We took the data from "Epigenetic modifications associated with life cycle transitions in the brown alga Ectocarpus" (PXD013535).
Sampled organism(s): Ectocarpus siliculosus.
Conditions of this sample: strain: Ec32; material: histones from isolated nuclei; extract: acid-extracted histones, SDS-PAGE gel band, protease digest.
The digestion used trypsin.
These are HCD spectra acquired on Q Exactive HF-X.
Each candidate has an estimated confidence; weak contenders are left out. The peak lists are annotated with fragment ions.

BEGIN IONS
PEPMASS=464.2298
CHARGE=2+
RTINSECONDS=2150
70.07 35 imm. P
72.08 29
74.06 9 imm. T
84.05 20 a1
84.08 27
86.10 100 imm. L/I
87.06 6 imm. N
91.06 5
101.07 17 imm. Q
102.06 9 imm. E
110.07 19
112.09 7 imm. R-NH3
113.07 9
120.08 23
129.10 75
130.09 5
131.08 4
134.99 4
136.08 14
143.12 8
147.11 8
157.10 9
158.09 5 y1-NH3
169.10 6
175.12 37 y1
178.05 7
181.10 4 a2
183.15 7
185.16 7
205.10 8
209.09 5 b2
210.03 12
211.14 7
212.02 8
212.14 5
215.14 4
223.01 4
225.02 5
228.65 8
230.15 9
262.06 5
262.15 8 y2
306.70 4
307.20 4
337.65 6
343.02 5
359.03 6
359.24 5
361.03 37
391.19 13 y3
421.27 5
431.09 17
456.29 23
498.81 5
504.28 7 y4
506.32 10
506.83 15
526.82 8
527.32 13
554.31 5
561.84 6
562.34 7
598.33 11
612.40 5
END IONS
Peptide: (pyro)-QPNTIESR
Probability: 0.95
Runners-up: -
Mods: cyclisation to pyroglutamate on the N-terminus | Molecular formula: C38H62N12O15 | Precursor error: -0.8 ppm | Share of listed intensity explained: 34% | Backbone bonds with an ion: 5 of 7 | Protein: Pyrophosphate-dependent phosphofructose kinase (Esi_0216_0030, D7FRM0) | Order not fixed by the main ion series: Q1-P2, N3-T4